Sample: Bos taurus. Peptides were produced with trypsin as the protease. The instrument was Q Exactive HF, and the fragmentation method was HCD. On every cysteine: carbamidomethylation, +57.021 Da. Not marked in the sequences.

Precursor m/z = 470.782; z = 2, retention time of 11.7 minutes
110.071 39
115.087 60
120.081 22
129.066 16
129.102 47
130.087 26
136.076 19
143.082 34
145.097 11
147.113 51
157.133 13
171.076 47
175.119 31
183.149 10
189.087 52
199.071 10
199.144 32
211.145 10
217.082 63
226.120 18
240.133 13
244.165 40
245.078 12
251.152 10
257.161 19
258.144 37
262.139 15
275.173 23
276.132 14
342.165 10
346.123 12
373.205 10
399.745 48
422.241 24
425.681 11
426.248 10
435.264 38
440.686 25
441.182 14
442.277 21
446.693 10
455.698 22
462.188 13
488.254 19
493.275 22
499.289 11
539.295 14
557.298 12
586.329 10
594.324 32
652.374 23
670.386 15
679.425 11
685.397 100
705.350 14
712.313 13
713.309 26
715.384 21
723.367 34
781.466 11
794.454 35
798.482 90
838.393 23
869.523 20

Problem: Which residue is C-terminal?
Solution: Lysine, i.e. K.

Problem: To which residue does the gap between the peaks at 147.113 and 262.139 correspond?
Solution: The gap is 115.026, which matches aspartate (D), residue mass 115.027.

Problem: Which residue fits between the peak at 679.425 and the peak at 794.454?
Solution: The gap amounts to 115.029; the matching residue is aspartate (D) at residue mass 115.027.

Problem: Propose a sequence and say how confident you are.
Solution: AALGRPLDK
Match probability: 95%

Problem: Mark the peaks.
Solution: 115.087 a2; 129.102 y1-18; 130.087 y1-17; 143.082 b2; 147.113 y1; 262.139 y2; 399.745 y7(2+); 435.264 y8(2+); 679.425 b7; 685.397 y6; 781.466 y7-17; 794.454 b8; 798.482 y7; 869.523 y8
Another precursor seems to contribute: TDETAFQK (2+, m/z 470.23): 217.082 b2; 275.173 y2; 346.123 b3; 422.241 y3; 493.275 y4; 594.324 y5; 723.367 y6; 838.393 y7